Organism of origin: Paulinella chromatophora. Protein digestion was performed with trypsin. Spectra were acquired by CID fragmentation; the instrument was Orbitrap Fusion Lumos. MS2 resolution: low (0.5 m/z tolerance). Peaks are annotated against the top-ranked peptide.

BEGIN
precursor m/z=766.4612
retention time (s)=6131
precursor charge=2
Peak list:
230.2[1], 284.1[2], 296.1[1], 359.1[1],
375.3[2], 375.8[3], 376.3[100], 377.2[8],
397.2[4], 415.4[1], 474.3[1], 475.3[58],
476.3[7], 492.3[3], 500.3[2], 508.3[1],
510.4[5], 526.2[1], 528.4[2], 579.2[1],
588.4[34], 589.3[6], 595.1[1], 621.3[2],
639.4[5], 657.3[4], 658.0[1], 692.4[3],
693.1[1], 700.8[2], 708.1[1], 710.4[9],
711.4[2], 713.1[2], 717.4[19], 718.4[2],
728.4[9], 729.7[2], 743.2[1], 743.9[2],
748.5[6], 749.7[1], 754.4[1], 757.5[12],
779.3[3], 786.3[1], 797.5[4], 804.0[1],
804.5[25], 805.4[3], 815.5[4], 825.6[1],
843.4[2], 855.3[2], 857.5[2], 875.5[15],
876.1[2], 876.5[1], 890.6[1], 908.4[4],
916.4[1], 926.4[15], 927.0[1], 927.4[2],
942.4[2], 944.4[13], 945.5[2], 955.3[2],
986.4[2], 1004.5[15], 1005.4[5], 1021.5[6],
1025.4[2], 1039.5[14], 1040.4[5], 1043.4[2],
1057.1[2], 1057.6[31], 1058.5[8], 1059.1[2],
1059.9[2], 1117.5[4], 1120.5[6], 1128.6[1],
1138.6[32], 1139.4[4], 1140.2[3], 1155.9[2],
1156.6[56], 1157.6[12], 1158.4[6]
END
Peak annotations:
376.3  y1
475.3  y2
588.4  y3
717.4  y4
804.5  y5
875.5  y6
1004.5  y7
1117.5  y8
528.4  b5
657.3  b6
728.4  b7
815.5  b8
944.4  b9
1057.6  b10
1156.6  b11
397.2  b4-H2O
510.4  b5-H2O
639.4  b6-H2O
710.4  b7-H2O
797.5  b8-H2O
926.4  b9-H2O
1039.5  b10-H2O
1138.6  b11-H2O
757.5  precursor-H2O++
377.2  y1 13C
476.3  y2 13C
589.3  y3 13C
711.4  b7-H2O 13C
718.4  y4 13C
805.4  y5 13C
945.5  b9 13C
1005.4  y7 13C
1040.4  b10-H2O 13C
1058.5  b10 13C
1139.4  b11-H2O 13C
1157.6  b11 13C
Peptide call: TLSLLEASELVK[TMT6plex]
Match probability: 99%
Modifications: a TMT 6/10/11-plex tag on K12; Formula: C66[13C]4H123N14[15N]O22; Theoretical neutral mass: 1530.9072 Da; Precursor mass error: +0.4 ppm; Precursor neutral mass: 1530.908 Da